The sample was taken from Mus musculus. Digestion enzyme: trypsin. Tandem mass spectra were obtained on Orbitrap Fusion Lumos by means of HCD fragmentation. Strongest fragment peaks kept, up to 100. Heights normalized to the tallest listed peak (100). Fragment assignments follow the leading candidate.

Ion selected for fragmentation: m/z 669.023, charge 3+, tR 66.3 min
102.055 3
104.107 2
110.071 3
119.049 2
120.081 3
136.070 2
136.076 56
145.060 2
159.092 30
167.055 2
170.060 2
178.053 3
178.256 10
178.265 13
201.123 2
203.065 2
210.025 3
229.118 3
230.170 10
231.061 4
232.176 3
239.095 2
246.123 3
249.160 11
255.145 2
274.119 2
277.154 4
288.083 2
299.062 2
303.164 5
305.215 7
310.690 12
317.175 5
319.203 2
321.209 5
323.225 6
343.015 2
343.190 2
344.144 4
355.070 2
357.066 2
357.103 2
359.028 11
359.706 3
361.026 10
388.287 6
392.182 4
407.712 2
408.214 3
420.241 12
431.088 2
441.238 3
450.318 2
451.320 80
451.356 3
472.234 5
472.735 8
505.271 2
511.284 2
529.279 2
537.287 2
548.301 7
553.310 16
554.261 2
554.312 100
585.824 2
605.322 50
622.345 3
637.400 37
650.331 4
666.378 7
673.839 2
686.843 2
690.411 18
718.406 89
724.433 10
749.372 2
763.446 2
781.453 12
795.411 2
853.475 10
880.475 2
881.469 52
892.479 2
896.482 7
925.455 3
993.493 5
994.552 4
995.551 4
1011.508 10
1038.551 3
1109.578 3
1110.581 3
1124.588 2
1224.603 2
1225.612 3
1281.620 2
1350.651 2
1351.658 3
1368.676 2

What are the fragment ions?
- 451.320: y1
- 637.400: y2
- 319.203: y2(2+)
- 724.433: y3
- 781.453: y4
- 896.482: y5
- 1011.508: y6
- 1124.588: y7
- 529.279: y11(3+)
- 420.241: b1
- 548.301: b2
- 605.322: b3
- 718.406: b4
- 881.469: b5
- 994.552: b6
- 1109.578: b7
- 1224.603: b8
- 1281.620: b9
- 310.690: y2-NH3(2+)
- 763.446: y4-H2O
- 993.493: y6-H2O
- 1350.651: b10-H2O
- 690.411: a4
- 853.475: a5
- 145.060: int(GS)
- 201.123: int(IN[Deamidated]-CO)
- 203.065: int(N[Deamidated]D-CO)
- 229.118: int(IN[Deamidated])
- 231.061: int(N[Deamidated]D)
- 246.123: int(SW-CO)
- 249.160: int(LY-CO)
- 274.119: int(SW)
- 277.154: int(LY)
- 288.083: int(N[Deamidated]DG)
- 344.144: int(IN[Deamidated]D)
- 392.182: int(YIN[Deamidated])
- 136.076: Y immonium
- 159.092: W immonium
- 305.215: whole tag
- 995.551: b6 M+1
- 1110.581: b7 M+1
- 1225.612: b8 M+1
- 1351.658: b10-H2O M+1

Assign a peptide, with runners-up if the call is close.
[TMTpro]-DQGLYIN[Deamidated]DGSWK[TMTpro]
Estimated confidence: 0.99